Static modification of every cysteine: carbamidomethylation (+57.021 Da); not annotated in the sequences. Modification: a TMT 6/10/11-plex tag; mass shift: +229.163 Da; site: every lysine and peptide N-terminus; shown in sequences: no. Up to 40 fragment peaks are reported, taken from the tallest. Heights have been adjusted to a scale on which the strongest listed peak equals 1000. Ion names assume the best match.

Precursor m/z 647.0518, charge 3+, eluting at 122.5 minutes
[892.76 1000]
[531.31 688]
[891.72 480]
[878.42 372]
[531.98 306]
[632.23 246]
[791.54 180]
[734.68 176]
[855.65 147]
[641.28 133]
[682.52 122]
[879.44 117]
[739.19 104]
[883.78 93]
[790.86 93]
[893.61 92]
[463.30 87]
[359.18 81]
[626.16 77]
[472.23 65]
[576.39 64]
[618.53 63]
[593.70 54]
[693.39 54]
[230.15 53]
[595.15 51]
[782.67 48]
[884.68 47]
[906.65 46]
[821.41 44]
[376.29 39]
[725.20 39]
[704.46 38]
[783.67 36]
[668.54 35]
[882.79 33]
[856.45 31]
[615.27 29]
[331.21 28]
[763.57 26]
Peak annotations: 331.21 = a1 | 359.18 = b1 | 376.29 = y1 | 463.30 = y2 | 472.23 = b2 | 531.31 = y5 2+ | 576.39 = y3 | 618.53 = b7 2+ | 632.23 = y7 2+ | 641.28 = precursor-H2O 3+ | 682.52 = b8 2+ | 704.46 = y4 | 734.68 = y9 2+ | 739.19 = b9 2+ | 790.86 = y10 2+ | 878.42 = b6 | 879.44 = b6 isotope
Plausible peptides:
  EIGFSDKQISK | confident, 99%
Calculated monoisotopic mass: 1938.1395 Da | Share of listed intensity explained: 46% | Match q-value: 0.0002 | Observed mass: 1938.134 Da | Order taken from the database: G3-F4, S5-D6

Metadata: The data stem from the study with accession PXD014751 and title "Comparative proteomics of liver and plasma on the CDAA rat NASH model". Sample organism: Rattus norvegicus. Conditions of this sample: strain: Han Wistar (RjHan:WI); time: 12 weeks on diet; diet: CDAA and CSAA animals mixed in one TMT plex. The digest was prepared with trypsin. Mass spectrometer: Orbitrap Fusion Lumos. Fragmentation method: CID. MS2 resolution: low (0.5 m/z tolerance).